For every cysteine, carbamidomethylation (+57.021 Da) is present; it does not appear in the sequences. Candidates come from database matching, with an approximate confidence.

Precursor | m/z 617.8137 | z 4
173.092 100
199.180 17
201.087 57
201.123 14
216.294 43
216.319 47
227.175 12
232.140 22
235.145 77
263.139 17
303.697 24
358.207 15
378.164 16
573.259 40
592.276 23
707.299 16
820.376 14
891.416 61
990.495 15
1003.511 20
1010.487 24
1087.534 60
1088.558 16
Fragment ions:
a2	173.092
YV-CO internal	235.145
y8	891.416
y10	1087.534
b2	201.087
y5	592.276
y18 2+	1003.511
YV internal	263.139
y6	707.299
YVD internal	378.164
y9	990.495
y7	820.376
Possible identities:
1. AEYVDITFKEGKPVALDGQEMK (0.90)
Modified residues: none
Elemental formula: C110H174N26O36S
Calculated monoisotopic mass: 2467.2305 Da
Error: -1.9 ppm
From protein: Argininosuccinate synthase (argG, Q8CWZ0)
Species: Streptococcus mutans
Order not shown by the fragments: A1-E2, Y3-V4, D5-K12, G18-K22

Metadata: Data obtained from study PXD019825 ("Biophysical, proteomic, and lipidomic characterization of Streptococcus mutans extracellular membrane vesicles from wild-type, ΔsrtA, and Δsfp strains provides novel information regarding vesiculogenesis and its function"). The origin of the sample is Streptococcus mutans serotype C. Experimental condition: material: cytoplasmic membrane; medium: Terleckyj defined medium; genotype: sfp deletion. Proteins were cut into peptides with trypsin. What were the spectra measured on? Q Exactive HF.